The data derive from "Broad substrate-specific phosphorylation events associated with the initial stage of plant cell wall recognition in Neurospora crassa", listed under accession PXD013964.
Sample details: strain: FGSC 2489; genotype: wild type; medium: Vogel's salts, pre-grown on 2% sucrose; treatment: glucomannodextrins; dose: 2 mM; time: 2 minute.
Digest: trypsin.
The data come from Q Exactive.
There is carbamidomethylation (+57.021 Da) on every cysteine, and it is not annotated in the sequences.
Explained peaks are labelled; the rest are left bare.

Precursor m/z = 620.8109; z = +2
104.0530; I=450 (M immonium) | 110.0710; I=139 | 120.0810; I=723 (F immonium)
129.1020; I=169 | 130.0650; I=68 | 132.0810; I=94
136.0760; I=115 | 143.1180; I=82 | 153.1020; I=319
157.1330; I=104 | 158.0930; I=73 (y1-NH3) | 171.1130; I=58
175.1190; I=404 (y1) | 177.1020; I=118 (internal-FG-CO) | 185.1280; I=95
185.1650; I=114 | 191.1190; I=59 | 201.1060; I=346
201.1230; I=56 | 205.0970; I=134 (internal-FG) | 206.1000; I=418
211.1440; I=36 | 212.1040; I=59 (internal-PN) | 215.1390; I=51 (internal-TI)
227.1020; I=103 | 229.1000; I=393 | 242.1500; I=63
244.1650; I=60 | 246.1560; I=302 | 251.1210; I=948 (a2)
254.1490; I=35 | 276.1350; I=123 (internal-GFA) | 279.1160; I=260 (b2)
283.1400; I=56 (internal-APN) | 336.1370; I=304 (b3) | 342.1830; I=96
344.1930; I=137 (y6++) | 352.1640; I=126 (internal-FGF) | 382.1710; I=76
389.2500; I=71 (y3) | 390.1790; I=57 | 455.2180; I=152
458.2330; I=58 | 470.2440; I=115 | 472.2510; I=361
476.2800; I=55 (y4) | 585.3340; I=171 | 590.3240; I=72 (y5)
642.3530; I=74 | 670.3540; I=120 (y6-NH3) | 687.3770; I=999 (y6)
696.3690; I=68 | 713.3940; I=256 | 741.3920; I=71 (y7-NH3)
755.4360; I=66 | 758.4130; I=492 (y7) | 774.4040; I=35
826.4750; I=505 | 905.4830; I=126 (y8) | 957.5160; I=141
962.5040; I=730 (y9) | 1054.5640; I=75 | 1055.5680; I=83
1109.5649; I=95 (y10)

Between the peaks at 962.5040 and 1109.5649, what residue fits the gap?
The gap equals 147.0609 and corresponds to phenylalanine (F), which has a residue mass of 147.0684.

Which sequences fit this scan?
MFGFAPNSTIR
ID confidence: very strong